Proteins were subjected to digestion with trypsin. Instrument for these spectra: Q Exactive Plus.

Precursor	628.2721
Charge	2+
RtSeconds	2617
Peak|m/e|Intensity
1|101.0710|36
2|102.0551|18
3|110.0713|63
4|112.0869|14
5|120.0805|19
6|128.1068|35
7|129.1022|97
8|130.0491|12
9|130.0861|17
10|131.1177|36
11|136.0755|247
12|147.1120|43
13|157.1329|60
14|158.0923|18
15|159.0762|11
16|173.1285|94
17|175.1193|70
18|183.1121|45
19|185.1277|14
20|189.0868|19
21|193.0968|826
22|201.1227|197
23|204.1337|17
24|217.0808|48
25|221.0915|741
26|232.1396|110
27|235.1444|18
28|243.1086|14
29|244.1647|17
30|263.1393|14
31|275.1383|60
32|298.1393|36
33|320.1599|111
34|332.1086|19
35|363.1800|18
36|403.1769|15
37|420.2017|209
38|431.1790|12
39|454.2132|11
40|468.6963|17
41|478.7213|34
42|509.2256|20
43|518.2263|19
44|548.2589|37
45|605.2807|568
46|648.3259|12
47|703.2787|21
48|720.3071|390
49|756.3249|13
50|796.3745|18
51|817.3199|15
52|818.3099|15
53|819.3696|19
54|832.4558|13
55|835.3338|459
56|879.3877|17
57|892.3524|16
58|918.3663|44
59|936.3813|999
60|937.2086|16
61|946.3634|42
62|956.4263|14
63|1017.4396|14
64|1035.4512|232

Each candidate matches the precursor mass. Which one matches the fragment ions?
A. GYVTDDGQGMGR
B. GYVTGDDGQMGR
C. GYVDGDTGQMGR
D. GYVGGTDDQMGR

Answer A: GYVTDDGQGMGR.

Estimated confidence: 0.99
Ions assigned:
m/z 175.12: y1
m/z 232.14: y2
m/z 363.18: y3
m/z 420.20: y4
m/z 548.26: y5
m/z 605.28: y6
m/z 720.31: y7
m/z 835.33: y8
m/z 936.38: y9
m/z 468.70: y9^2+
m/z 1035.45: y10
m/z 518.23: y10^2+
m/z 221.09: b2
m/z 320.16: b3
m/z 158.09: y1-NH3
m/z 403.18: y4-NH3
m/z 703.28: y7-NH3
m/z 817.32: y8-H2O
m/z 818.31: y8-NH3
m/z 918.37: y9-H2O
m/z 1017.44: y10-H2O
m/z 509.23: y10-H2O^2+
m/z 193.10: a2
m/z 173.13: int. VT-CO
m/z 183.11: int. VT-H2O
m/z 189.09: int. TD-CO
m/z 201.12: int. VT
m/z 217.08: int. TD
m/z 235.14: int. YV-CO
m/z 243.11: int. GQG
m/z 263.14: int. YV
m/z 332.11: int. TDD
m/z 431.18: int. VTDD
m/z 101.07: Q immonium
m/z 112.09: R-NH3 immonium
m/z 136.08: Y immonium